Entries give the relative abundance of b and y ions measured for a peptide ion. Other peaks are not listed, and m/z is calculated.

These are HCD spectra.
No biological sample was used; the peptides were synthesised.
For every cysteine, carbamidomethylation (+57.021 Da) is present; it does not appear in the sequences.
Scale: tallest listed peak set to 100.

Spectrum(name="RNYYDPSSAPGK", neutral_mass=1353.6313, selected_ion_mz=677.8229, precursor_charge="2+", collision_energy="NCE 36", peakList=[(147.113, 14, "y1"), (204.134, 25, "y2"), (271.151, 1, "b2"), (301.187, 80, "y3"), (372.224, 6, "y4"), (405.182, 2, "b6²⁺"), (434.215, 2, "b3"), (459.256, 2, "y5"), (597.278, 5, "b4"), (643.341, 11, "y7"), (712.305, 100, "b5"), (896.390, 4, "b7"), (983.422, 12, "b8"), (1054.459, 21, "b9"), (1208.533, 2, "b11")])

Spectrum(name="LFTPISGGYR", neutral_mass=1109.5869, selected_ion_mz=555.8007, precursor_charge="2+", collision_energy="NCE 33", peakList=[(175.119, 9, "y1"), (261.160, 37, "b2"), (362.207, 9, "b3"), (375.201, 31, "y7²⁺"), (395.204, 1, "y3"), (425.725, 12, "y8²⁺"), (452.225, 11, "y4"), (539.257, 45, "y5"), (652.341, 22, "y6"), (749.394, 100, "y7"), (850.442, 39, "y8"), (997.510, 6, "y9")])

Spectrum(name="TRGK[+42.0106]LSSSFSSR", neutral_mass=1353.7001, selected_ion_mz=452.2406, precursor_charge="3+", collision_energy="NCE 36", peakList=[(158.092, 11, "b3²⁺"), (175.119, 26, "y1"), (243.145, 9, "b4²⁺"), (262.151, 15, "y2"), (299.687, 2, "b5²⁺"), (315.178, 7, "b3"), (343.203, 13, "b6²⁺"), (349.183, 63, "y3"), (485.283, 100, "b4"), (496.251, 53, "y4"), (583.283, 51, "y5"), (598.367, 27, "b5"), (670.315, 37, "y6"), (685.399, 12, "b6"), (757.348, 23, "y7"), (772.431, 5, "b7"), (859.463, 2, "b8"), (870.432, 2, "y8")])

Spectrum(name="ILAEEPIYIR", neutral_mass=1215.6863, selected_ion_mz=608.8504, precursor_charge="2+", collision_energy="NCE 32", peakList=[(175.119, 12, "y1"), (227.175, 74, "b2"), (288.203, 5, "y2"), (298.213, 14, "b3"), (331.205, 11, "y5²⁺"), (427.255, 4, "b4"), (451.266, 9, "y3"), (564.350, 3, "y4"), (661.403, 80, "y5"), (790.446, 25, "y6"), (919.488, 28, "y7"), (990.525, 100, "y8"), (1103.609, 14, "y9")])

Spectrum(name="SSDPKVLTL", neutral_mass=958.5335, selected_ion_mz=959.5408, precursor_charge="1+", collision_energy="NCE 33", peakList=[(233.150, 6, "y2"), (290.098, 9, "b3"), (387.151, 16, "b4"), (445.302, 2, "y4"), (515.246, 25, "b5"), (573.397, 4, "y5"), (614.314, 100, "b6"), (670.450, 73, "y6"), (727.398, 53, "b7"), (828.446, 18, "b8")])

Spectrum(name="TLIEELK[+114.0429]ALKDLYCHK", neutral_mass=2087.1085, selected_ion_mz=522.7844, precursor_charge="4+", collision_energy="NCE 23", peakList=[(215.139, 19, "b2"), (360.679, 1, "y5²⁺"), (444.202, 1, "y3"), (501.610, 2, "y11³⁺"), (538.781, 1, "y8²⁺"), (544.624, 1, "y12³⁺"), (574.300, 2, "y9²⁺"), (587.638, 12, "y13³⁺"), (625.333, 100, "y14³⁺"), (663.028, 4, "y15³⁺"), (695.369, 2, "y10²⁺"), (816.432, 6, "y12²⁺"), (880.954, 5, "y13²⁺")])

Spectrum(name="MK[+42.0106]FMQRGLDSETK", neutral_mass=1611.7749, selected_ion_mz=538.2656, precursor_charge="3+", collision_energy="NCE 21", peakList=[(147.113, 2, "y1"), (248.160, 11, "y2"), (302.153, 22, "b2"), (432.715, 2, "b6²⁺"), (449.222, 3, "b3"), (453.238, 2, "y8²⁺"), (464.235, 5, "y4"), (517.267, 4, "y9²⁺"), (517.767, 3, "b8²⁺"), (575.281, 7, "b9²⁺"), (579.262, 2, "y5"), (582.788, 12, "y10²⁺"), (618.797, 2, "b10²⁺"), (656.322, 100, "y11²⁺"), (683.318, 11, "b11²⁺"), (741.375, 30, "y12²⁺")])

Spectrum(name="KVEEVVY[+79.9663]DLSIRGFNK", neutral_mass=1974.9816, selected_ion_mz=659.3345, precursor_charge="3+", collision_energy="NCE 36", peakList=[(147.113, 65, "y1"), (228.171, 19, "b2"), (233.126, 5, "y4²⁺"), (261.156, 24, "y2"), (357.213, 14, "b3"), (411.235, 24, "y7²⁺"), (467.777, 27, "y8²⁺"), (486.256, 19, "b4"), (585.324, 32, "b5"), (621.347, 38, "y5"), (646.805, 27, "y10²⁺"), (684.393, 38, "b6"), (696.340, 49, "y11²⁺"), (734.431, 24, "y6"), (745.874, 24, "y12²⁺"), (756.379, 8, "b12²⁺"), (810.395, 8, "y13²⁺"), (821.463, 100, "y7"), (874.916, 16, "y14²⁺"), (924.451, 16, "y15²⁺"), (927.422, 8, "b7"), (934.547, 54, "y8"), (1042.449, 27, "b8"), (1049.574, 57, "y9"), (1292.604, 49, "y10"), (1391.672, 22, "y11")])